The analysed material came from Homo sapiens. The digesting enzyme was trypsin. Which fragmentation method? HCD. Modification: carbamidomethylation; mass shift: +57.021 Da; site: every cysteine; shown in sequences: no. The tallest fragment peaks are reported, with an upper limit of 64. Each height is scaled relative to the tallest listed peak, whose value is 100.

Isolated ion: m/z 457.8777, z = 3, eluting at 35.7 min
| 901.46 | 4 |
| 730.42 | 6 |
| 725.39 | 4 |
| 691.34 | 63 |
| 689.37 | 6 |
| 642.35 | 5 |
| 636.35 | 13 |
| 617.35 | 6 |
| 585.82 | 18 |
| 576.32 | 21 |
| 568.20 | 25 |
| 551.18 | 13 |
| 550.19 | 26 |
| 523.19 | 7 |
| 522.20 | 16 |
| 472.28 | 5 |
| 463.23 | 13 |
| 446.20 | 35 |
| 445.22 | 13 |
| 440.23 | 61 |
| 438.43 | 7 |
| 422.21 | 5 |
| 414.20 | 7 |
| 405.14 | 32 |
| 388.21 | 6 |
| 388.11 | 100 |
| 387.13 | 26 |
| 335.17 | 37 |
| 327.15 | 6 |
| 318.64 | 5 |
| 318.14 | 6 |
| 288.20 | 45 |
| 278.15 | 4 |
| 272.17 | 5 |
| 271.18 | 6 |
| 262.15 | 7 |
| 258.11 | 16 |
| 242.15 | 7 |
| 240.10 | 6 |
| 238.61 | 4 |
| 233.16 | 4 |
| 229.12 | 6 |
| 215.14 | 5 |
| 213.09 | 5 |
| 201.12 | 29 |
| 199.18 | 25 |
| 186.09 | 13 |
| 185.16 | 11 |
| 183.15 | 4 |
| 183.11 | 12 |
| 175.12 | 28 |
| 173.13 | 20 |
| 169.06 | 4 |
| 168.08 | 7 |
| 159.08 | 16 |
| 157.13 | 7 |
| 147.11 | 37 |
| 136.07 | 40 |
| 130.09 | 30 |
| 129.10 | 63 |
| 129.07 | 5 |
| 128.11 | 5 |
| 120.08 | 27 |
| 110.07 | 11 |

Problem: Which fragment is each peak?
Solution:
m/z 129.10: y1-H2O
m/z 130.09: y1-NH3
m/z 136.07: imm. Y
m/z 147.11: y1
m/z 186.09: internal QG
m/z 201.12: internal ID-CO
m/z 229.12: internal ID
m/z 240.10: b2-H2O
m/z 242.15: internal LQ
m/z 258.11: b2
m/z 278.15: y2
m/z 318.14: y3-NH3
m/z 335.17: y3
m/z 387.13: b3-H2O
m/z 388.11: b3-NH3
m/z 405.14: b3
m/z 414.20: internal DLQG
m/z 445.22: y4-H2O
m/z 446.20: y4-NH3
m/z 463.23: y4
m/z 550.19: b4-H2O
m/z 568.20: b4
m/z 576.32: y5
m/z 691.34: y6

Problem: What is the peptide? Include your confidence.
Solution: QEM(ox)YIDLQGMK (confidence 99%)